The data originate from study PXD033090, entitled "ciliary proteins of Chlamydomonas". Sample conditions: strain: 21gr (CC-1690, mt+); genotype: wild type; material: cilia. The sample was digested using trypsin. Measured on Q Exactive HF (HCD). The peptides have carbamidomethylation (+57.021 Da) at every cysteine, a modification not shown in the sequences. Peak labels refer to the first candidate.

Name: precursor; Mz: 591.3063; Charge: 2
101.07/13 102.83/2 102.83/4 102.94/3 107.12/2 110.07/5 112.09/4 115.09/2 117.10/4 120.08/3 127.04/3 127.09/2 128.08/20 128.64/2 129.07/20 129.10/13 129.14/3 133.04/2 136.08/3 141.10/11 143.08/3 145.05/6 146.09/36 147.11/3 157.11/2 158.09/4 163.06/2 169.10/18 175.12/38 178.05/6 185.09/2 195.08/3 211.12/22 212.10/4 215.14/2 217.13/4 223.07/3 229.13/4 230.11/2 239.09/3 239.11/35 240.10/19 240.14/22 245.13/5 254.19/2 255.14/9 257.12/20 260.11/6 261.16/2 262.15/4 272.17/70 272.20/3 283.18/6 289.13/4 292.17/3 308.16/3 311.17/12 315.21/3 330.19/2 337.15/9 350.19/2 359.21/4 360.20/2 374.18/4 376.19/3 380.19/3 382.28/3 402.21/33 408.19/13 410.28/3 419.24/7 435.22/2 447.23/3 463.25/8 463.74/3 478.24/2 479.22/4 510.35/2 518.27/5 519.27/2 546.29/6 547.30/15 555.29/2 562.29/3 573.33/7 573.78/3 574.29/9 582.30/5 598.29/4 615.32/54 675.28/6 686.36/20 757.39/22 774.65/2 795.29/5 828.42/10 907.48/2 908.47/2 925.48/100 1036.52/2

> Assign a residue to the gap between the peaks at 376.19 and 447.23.
Spacing 71.04 -> alanine (A), residue mass 71.04.

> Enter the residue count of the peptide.
Residues: 13.

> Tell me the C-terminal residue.
Arginine, i.e. R.

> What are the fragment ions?
* 175.12 = y1
* 262.15 = y2
* 376.19 = y4
* 447.23 = y5
* 518.27 = y6
* 615.32 = y7
* 308.16 = y7^2+
* 686.36 = y8
* 757.39 = y9
* 828.42 = y10
* 925.48 = y11
* 463.25 = y11^2+
* 257.12 = b2
* 157.11 = y1-H2O
* 158.09 = y1-NH3
* 598.29 = y7-NH3
* 907.48 = y11-H2O
* 908.47 = y11-NH3
* 1036.52 = y12-NH3
* 239.11 = b2-H2O
* 240.10 = b2-NH3
* 337.15 = b3-NH3
* 408.19 = b4-NH3
* 478.24 = b5-H2O
* 479.22 = b5-NH3
* 101.07 = a1
* 229.13 = a2
* 582.30 = precursor-H2O^2+
* 115.09 = int. AA-CO
* 129.07 = int. AG
* 141.10 = int. PA-CO
* 143.08 = int. AA
* 169.10 = int. PA
* 240.14 = int. PAA
* 311.17 = int. PAAA
* 112.09 = imm R-NH3

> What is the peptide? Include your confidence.
QQPAAAPAAGGSR
Conf.: confident

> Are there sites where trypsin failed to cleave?
No.

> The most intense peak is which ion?
m/z 925.48 represents y11, namely the last 11 residues (PAAAPAAGGSR), charge 1+.

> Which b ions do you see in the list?
b2.